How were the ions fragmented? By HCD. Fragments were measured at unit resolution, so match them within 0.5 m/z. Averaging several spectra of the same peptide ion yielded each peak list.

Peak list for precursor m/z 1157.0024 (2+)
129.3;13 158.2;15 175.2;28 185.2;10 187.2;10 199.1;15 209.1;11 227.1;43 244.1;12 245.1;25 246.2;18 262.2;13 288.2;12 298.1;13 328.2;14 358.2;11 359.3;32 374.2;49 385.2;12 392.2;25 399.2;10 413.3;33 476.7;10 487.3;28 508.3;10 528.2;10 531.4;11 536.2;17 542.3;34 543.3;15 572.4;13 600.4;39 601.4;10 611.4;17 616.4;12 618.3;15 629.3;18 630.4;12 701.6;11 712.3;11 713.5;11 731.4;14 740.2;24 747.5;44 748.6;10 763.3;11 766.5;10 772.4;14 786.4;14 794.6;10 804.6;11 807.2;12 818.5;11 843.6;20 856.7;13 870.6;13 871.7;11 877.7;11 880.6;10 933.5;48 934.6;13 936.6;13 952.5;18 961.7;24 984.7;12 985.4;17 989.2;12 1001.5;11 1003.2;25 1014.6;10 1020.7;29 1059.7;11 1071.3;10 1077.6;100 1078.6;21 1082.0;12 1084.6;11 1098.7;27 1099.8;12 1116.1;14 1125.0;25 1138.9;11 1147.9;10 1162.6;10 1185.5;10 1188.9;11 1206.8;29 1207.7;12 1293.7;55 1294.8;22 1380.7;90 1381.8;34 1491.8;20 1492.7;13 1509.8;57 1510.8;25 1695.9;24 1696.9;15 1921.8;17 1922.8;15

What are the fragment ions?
{"175.2": "y1", "359.3": "y3", "487.3": "y4", "600.4": "y5", "747.5": "y6", "1020.7": "y9", "1077.6": "y10", "1206.8": "y11", "1293.7": "y12", "1380.7": "y13", "1509.8": "y14", "1695.9": "y15", "1921.8": "y17", "961.7": "y17++", "245.1": "b2", "392.2": "b3", "618.3": "b5", "158.2": "y1-NH3", "1059.7": "y10-H2O", "1491.8": "y14-H2O", "227.1": "b2-H2O", "374.2": "b3-H2O", "786.4": "b6-H2O", "933.5": "b7 or y8", "1147.9": "p-H2O++", "601.4": "y5 13C", "748.6": "y6 13C", "1078.6": "y10 13C", "1207.7": "y11 13C", "1294.8": "y12 13C", "1381.8": "y13 13C", "1510.8": "y14 13C", "1696.9": "y15 13C", "1922.8": "y17 13C"}

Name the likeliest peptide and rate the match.
1. EDM[Oxidation]PEWESSEGSGEFLQLAR, 99%

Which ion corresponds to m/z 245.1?
m/z 245.1: b2, the first 2 residues (ED), charge 1+.

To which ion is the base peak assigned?
The peak at m/z 1077.6 belongs to y10, i.e. the last 10 residues (GSGEFLQLAR), charge 1+.